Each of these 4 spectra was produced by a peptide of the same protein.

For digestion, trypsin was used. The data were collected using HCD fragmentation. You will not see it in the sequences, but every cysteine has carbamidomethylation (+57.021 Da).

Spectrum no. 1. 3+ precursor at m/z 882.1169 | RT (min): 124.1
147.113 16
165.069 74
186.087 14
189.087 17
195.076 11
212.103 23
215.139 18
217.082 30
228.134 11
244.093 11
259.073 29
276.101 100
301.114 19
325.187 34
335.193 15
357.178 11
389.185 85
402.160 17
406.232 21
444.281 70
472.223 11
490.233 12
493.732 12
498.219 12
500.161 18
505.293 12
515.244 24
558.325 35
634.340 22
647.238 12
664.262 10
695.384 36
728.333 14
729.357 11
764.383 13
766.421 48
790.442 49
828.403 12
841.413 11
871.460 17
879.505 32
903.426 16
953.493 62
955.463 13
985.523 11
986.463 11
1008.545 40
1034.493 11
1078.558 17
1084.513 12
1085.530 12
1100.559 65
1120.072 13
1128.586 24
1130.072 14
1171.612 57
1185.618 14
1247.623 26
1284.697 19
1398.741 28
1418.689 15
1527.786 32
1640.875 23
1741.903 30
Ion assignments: y1 +K at 147.113, y4 +PSI at 444.281, y5 +N at 558.325, y6 +H at 695.384, y7 +A at 766.421, y8 +I at 879.505, y9 +E at 1008.545, y10 +Y at 1171.612, y11 +L at 1284.697, y12 +N at 1398.741, y13 +E at 1527.786, y14 +L at 1640.875, y15 +T at 1741.903, y15++ at 871.460, y20++ at 1128.586, b2 +M[Oxidation]Q at 276.101, b3 +I at 389.185, b4 +T at 490.233, b8 at 903.426, y11-NH3++ at 634.340, y20-NH3++ at 1120.072, b2-CH4SO at 212.103, b2-NH3 at 259.073, b3-CH4SO at 325.187, b4-H2O at 472.223, b9-H2O at 986.463, internal IT at 215.139, internal NI at 228.134, internal EN at 244.093, internal GEN at 301.114, internal ENI at 357.178, internal TGEN at 402.160
Shortlist: {"M[Oxidation]QITGENITLENLYEIAHNPSIK": "99%"}
Apparently also in the isolation window: SEEGNFFYGVEVASTK (2+, m/z 882.41): b2 at 217.082, y3 at 335.193, y4 at 406.232, b6 at 664.262, y9 at 953.493, y10 at 1100.559, y11 at 1247.623, y13 at 1418.689

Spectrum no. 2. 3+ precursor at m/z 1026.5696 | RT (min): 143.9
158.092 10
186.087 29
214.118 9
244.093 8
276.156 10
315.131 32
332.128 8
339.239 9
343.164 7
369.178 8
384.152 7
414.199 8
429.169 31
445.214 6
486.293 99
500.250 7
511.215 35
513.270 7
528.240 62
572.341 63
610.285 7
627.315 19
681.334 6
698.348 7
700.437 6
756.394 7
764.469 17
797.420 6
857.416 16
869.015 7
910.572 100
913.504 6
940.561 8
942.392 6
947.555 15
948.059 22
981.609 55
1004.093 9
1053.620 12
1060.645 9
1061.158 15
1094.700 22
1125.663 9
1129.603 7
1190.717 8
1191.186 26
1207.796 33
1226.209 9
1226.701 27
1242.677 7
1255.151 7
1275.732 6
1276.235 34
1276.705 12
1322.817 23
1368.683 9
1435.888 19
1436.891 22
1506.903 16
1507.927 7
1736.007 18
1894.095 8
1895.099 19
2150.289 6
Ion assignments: y6 at 572.341, y7 +K at 700.437, y9 +PL at 910.572, y10 +A at 981.609, y11 +L at 1094.700, y12 +L at 1207.796, y13 +D at 1322.817, y14 +L at 1435.888, y15 +A at 1506.903, y17 +TQ at 1736.007, y19 +SA at 1894.095, y19++ at 947.555, y20++ +L at 1004.093, y21++ +L at 1060.645, y24++ +AME at 1226.209, y25++ +V at 1275.732, b2 +NA at 186.087, b3 +E at 315.131, b4 +N at 429.169, b5 +V at 528.240, b6 +V at 627.315, b7 +A at 698.348, b5-NH3 at 511.215, b6-NH3 at 610.285, a2 at 158.092, a5 at 500.250, internal NV at 214.118, internal EN at 244.093, internal AME at 332.128, internal PLK at 339.239, internal ENV at 343.164, internal AENV at 414.199, internal AMEL at 445.214, y19++ iso1 at 948.059, y14 iso1 at 1436.891
Shortlist: {"NAENVVAMELLSATQALDLLAPLKPSAAVK": "99%"}

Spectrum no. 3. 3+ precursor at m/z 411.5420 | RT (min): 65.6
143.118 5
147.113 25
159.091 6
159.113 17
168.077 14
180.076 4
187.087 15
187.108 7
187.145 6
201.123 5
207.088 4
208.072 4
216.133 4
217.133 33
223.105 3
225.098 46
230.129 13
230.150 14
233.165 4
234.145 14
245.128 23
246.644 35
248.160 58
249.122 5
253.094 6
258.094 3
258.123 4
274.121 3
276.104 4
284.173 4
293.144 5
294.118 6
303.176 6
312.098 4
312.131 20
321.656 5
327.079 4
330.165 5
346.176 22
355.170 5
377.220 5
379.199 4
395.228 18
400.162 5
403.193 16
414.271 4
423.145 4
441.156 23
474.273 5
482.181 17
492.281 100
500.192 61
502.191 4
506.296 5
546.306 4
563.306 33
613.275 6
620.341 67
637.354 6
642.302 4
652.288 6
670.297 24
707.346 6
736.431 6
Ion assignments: y1 +K at 147.113, y2 +T at 248.160, y3 +F at 395.228, y4 +P at 492.281, y4++ at 246.644, y6 +GA at 620.341, b2 +SH at 225.098, b3 +S at 312.131, b5 +MG at 500.192, b6 +I at 613.275, b7 +G at 670.297, y2-H2O at 230.150, y3-H2O at 377.220, y4-H2O at 474.273, b2-H2O at 207.088, b3-H2O at 294.118, b5-H2O at 482.181, b7-H2O at 652.288, a7 at 642.302, internal PF-CO at 217.133, internal PF at 245.128, internal FT at 249.122, internal PFT at 346.176
Shortlist: {"SHSMGIGAPFTK": "99%"}

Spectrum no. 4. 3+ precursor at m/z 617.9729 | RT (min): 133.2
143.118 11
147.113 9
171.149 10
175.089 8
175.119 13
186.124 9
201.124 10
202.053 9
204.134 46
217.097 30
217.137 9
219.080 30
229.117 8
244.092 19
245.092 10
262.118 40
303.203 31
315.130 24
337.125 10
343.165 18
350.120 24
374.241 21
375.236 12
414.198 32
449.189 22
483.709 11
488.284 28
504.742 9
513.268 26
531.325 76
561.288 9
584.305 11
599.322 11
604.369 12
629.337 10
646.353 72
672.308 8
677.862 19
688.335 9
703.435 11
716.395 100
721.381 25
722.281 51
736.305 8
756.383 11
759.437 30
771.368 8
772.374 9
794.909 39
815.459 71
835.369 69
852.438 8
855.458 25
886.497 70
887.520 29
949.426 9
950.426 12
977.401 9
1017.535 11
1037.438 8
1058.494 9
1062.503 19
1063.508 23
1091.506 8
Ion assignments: y1 +K at 147.113, y2 +G at 204.134, y3 +V at 303.203, y4 +A at 374.241, y5 +N at 488.284, y7 +VE at 716.395, y8 +V at 815.459, y9 +A at 886.497, y10 +M at 1017.535, b2 +AM[Oxidation] at 219.080, b3 +M at 350.120, b4 +V at 449.189, b7 +SGE at 722.281, b8 +L at 835.369, b10 +MA at 1037.438, y2-H2O at 186.124, y6-H2O at 599.322, b8-CH4SO at 771.368, internal VE-CO at 201.124, internal VE at 229.117, internal EN at 244.092, internal ENA at 315.130, internal VENA at 414.198
Shortlist: {"AM[Oxidation]MVSGELMAVVENAVGK": "98%"}

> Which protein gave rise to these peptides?
Histidine ammonia-lyase (B9G79_05545, A0A1Z3N6K1, Bdellovibrio bacteriovorus).

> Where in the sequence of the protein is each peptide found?
MQITGENITLENLYEIAHNPSIK (1-23), SHSMGIGAPFTK (81-92), NAENVVAMELLSATQALDLLAPLKPSAAVK (434-463), AMMVSGELMAVVENAVGK (491-508).

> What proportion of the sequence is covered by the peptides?
83/511 residues (16%).